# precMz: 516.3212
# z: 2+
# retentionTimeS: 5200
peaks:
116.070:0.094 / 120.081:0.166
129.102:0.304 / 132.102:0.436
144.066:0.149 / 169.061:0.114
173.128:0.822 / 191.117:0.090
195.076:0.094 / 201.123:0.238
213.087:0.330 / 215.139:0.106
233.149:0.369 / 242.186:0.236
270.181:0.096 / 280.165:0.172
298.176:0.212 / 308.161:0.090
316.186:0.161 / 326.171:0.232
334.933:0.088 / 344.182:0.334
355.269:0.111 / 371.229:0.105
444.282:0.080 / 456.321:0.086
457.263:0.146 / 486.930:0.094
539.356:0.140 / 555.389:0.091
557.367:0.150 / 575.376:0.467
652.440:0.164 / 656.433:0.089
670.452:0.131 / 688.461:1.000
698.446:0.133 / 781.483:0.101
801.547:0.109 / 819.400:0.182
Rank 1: [Acetyl]-TSIIKLTTL
Conf.: 0.99
Modifications: acetylation on the N-terminus
Formula: C47H86N10O15
Calculated monoisotopic mass: 1030.6274 Da
Matched intensity: 72%
Residues whose order the peaks leave open: K5-L6
Fragment ions: a1 (116.070); y1 (132.102); b1 (144.066); SI-CO internal (173.128); SI internal (201.123); b2-H2O (213.087); y2-H2O (215.139); y2 (233.149); IK internal (242.186); a3 (316.186); b3-H2O (326.171); b3 (344.182); IIK internal (355.269); KLTT internal (444.282); IKLT internal (456.321); b4 (457.263); y5-H2O (557.367); y5 (575.376); y6-H2O (670.452); y6 (688.461); b6 (698.446); b7-H2O (781.483); y7 (801.547)

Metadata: Species listed for the study: Escherichia coli and Homo sapiens. Conditions of this sample: strain: A549; material: cells. Enzyme: none (no digestion step). Fragmentation was carried out by HCD, with Orbitrap Exploris 480 as the instrument.